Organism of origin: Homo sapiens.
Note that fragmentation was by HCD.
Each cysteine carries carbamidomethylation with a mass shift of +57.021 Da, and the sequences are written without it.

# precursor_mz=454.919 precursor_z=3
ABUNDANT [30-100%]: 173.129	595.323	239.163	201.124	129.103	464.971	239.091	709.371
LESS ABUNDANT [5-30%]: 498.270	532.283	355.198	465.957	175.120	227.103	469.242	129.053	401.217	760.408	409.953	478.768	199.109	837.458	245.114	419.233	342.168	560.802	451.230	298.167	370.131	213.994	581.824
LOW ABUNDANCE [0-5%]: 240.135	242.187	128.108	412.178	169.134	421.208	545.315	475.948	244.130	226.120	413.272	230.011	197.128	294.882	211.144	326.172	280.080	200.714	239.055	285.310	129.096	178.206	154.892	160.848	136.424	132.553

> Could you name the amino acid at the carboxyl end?
That is arginine (R).

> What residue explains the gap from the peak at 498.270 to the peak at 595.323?
Gap: 97.053 | Match: proline (P) | Residue mass: 97.053

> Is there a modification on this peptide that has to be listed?
Negative.

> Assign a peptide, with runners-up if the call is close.
* TVVPEKNPPPER 0.99

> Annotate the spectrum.
173.129  a2
595.323  y5
201.124  b2
709.371  y6
498.270  y4
532.283  y9^2
355.198  int(PEK)
175.120  y1
227.103  int(PE)
469.242  int(PEKN)
401.217  y3
199.109  int(PE-CO)
837.458  y7
419.233  y7^2
298.167  y5^2
581.824  y10^2
169.134  int(VP-CO)
421.208  int(PPPE)
197.128  int(VP)
326.172  int(VPE)

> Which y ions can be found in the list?
y1, y3, y4, y5, y6, y7, y9 and y10.

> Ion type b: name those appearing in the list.
b2.

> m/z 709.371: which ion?
At m/z 709.371 the ion is y6, which denotes the last 6 residues (NPPPER), charge 1+.

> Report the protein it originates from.
Tyrosine-protein kinase BTK (BTK, Q06187), residues 66 to 77.